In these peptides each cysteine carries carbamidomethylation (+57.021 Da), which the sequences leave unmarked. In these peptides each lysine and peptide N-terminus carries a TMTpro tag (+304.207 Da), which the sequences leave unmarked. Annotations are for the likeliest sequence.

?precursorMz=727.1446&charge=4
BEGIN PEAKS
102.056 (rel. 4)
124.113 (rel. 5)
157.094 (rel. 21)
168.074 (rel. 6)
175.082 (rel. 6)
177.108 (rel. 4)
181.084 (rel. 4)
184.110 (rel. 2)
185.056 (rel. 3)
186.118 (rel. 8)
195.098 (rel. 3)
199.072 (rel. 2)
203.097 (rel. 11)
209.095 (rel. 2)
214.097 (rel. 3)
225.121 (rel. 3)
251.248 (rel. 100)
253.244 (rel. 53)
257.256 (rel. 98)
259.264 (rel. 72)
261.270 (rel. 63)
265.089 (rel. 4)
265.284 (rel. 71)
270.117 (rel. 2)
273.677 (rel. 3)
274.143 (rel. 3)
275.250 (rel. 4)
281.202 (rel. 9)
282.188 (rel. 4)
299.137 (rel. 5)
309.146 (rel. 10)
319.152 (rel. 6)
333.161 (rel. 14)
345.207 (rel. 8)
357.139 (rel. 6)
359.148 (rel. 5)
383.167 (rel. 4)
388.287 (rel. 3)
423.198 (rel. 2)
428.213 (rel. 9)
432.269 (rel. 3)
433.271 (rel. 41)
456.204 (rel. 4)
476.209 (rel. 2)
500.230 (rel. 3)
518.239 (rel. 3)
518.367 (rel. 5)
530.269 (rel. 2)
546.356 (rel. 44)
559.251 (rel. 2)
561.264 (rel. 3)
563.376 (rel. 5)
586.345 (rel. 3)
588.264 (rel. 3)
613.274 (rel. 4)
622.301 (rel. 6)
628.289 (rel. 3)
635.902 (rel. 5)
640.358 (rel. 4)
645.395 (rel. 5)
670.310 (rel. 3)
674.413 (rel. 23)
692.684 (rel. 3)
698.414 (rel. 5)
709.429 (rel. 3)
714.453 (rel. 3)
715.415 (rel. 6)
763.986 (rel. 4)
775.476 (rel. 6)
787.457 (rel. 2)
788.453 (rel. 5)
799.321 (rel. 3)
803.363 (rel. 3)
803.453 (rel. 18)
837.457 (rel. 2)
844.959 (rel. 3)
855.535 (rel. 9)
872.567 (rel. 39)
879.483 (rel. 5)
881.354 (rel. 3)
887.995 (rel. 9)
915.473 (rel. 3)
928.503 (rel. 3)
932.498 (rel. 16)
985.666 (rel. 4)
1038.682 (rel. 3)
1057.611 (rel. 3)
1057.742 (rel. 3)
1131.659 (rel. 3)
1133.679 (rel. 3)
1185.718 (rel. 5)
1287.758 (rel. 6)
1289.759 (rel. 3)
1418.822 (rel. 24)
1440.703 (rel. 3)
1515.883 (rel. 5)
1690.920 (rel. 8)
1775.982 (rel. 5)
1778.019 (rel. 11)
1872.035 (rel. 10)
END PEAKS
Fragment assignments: imm E = 102.056 | internal PSDG = 357.139 | b1 = 433.271 | internal PSDGV = 456.204 | internal LQEE = 500.230 | a2 = 518.367 | b2 = 546.356 | b3 = 674.413 | y12++ = 787.457 | b4 = 803.453 | y13++ = 844.959 | y5-NH3 = 855.535 | y5 = 872.567 | y14-H2O++ = 879.483 | b5-NH3 = 915.473 | y15-NH3++ = 928.503 | b5 = 932.498 | y6 = 985.666 | y8 = 1185.718 | y14 = 1775.982
Candidate sequences: {"QLQEETPSDGVMTEALPPARK": "99%"}
Chemical formula: C113[13C]14H211N29[15N]4O41S
Error: -0.7 ppm
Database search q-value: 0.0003

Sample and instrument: Source organism: Cricetulus griseus. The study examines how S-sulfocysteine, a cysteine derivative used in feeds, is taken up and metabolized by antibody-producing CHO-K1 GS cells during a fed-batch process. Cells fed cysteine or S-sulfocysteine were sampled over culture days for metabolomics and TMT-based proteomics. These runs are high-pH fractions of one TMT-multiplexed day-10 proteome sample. The enzyme used for digestion was trypsin. The mass spectrometer was timsTOF Pro.